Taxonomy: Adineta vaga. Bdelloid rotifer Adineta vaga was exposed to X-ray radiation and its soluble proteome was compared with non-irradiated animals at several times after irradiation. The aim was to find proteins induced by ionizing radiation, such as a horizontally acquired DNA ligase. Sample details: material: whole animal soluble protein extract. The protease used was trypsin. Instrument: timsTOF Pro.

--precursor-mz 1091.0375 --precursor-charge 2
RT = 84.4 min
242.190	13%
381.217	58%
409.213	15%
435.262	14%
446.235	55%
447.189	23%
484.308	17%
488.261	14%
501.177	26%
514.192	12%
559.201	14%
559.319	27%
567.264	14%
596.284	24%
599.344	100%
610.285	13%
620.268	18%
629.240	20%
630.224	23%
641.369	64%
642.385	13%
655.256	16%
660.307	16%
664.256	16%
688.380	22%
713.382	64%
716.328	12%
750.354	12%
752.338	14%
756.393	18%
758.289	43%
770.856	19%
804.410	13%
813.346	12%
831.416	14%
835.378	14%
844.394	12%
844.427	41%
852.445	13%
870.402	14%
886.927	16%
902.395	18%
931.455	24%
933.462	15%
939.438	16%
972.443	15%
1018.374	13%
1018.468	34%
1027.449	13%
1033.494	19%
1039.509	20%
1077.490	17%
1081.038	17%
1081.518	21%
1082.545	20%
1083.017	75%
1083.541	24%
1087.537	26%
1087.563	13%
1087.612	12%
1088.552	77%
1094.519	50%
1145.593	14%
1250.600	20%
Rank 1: KLEIDNMSYPFSDFLYAK - near certain, 99%
Modifications: none
Calculated monoisotopic mass: 2180.0500 Da
Matched intensity: 42%
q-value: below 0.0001
Neutral mass: 2180.060 Da
Stretches of unproven order: K1-L2, E3-I4, F11-S12, Y16-K18
Explained peaks: 242.19 = b2, 381.22 = y3, 447.19 = int. PFSD, 484.31 = b4, 596.28 = b10 2+, 599.34 = b5, 641.37 = y5, 660.31 = y11-H2O 2+, 713.38 = b6, 756.39 = y6, 770.86 = b13 2+, 835.38 = b14-H2O 2+, 844.39 = b14 2+, 844.43 = b7, 931.46 = b8, 1018.47 = y17-NH3 2+, 1077.49 = b9-NH3, 1087.54 = y9, 1094.52 = b9, 1250.60 = y10